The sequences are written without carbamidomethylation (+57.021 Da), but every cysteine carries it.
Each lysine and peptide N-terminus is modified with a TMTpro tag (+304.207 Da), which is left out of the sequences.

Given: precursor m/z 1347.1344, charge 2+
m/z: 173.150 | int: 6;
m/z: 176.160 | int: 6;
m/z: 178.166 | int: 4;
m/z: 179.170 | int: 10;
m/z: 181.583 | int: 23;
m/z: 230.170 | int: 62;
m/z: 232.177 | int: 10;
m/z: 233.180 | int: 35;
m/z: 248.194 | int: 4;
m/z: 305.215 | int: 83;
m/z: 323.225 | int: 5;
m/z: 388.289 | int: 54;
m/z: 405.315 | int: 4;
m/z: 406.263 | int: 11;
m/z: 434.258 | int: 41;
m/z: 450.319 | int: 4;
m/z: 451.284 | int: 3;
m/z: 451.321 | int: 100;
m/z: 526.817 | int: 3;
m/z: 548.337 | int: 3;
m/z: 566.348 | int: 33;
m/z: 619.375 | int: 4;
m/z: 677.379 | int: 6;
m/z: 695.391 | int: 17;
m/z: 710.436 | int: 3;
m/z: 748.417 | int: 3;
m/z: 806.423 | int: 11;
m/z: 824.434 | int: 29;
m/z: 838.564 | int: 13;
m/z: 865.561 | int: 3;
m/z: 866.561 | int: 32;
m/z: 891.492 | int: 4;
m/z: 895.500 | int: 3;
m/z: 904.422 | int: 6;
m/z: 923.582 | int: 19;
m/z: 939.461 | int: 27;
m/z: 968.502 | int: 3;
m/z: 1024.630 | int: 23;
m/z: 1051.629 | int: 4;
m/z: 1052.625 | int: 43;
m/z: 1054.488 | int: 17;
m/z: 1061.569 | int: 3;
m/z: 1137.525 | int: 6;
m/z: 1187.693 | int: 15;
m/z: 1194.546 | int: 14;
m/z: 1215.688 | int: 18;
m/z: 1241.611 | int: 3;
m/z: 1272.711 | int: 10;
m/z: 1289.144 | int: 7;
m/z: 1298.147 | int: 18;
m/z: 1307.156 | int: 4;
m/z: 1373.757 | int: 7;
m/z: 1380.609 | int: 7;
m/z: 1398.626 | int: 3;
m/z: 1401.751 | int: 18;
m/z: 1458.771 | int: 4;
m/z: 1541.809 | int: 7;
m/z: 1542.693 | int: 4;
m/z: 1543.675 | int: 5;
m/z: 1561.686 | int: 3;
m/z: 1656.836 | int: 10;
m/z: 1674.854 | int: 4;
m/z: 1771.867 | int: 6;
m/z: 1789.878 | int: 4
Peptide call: EKGEYGEGT[+79.9663]DDEEDK
Match confidence: high
Mods: phosphorylation on T9
Calculated mass: 2692.2575 Da
Precursor mass error: -1.2 ppm
Neutral mass: 2692.254 Da
Fragment matches: 305.215 is tag ion, 406.263 is a1, 434.258 is b1, 451.321 is y1, 548.337 is y2-H2O, 566.348 is y2, 619.375 is KGE internal, 677.379 is y3-H2O, 695.391 is y3, 806.423 is y4-H2O, 824.434 is y4, 838.564 is a2, 866.561 is b2, 923.582 is b3, 939.461 is y5, 1024.630 is a4, 1052.625 is b4, 1054.488 is y6, 1137.525 is y7-H3PO4, 1187.693 is a5, 1194.546 is y8-H3PO4, 1215.688 is b5, 1272.711 is b6, 1298.147 is parent-H3PO4²⁺, 1373.757 is a7, 1380.609 is y10-H3PO4, 1401.751 is b7, 1458.771 is b8, 1541.809 is b9-H3PO4, 1543.675 is y11-H3PO4, 1656.836 is b10-H3PO4, 1771.867 is b11-H3PO4

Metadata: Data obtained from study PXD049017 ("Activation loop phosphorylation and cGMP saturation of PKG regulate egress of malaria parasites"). Material from Plasmodium falciparum 3D7 was analysed. Recorded for this sample: strain: 3D7; material: schizonts; treatment: compound 2 for 2 h then washout for 15 min; extract: phosphopeptides (SMOAC TiO2 and Fe-NTA), high pH reversed-phase fraction; tmt mix: PKG-GFP control, pkg T695A and pkg T695E lines (rapamycin treated), 3 biological x 2 technical replicates; fraction: 4. Protease used: trypsin. Instrument: Orbitrap Eclipse (fragmentation by HCD).